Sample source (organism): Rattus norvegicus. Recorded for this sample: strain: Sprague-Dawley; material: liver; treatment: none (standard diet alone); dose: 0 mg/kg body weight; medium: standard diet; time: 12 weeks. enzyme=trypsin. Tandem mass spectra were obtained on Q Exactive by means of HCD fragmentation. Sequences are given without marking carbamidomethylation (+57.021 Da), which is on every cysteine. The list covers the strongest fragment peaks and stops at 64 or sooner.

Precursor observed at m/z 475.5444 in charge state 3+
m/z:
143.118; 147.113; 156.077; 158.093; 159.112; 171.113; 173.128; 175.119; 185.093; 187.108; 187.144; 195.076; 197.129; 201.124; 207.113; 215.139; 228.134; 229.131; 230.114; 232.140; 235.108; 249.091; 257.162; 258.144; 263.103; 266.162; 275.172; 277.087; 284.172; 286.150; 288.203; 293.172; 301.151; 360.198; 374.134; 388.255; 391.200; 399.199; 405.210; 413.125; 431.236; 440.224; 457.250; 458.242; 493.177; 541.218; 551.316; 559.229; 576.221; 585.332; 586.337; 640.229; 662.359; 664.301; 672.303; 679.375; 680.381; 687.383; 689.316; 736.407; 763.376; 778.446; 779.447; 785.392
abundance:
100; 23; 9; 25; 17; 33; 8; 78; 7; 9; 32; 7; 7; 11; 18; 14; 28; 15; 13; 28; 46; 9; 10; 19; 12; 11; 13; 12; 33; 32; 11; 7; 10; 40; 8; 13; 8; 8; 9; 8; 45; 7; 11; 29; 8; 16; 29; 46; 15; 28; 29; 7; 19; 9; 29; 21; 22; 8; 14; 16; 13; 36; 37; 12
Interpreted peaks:
147.113	y1
284.172	y2
399.199	y3
559.229	y4
785.392	y6
277.087	b2
640.229	b5
266.162	y2-H2O
541.218	y4-H2O
493.177	b4-H2O
689.316	b6-CH4SO
249.091	a2
Possible sequences:
1. M[+15.9949]ESFELLCDHK 99%
Precursor mass error: +0.1 ppm | Intensity explained: 15% | Backbone bonds with an ion: 6 of 10 | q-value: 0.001 | Observed mass: 1423.611 Da | Residues whose order the peaks leave open: M1-E2, S3-E5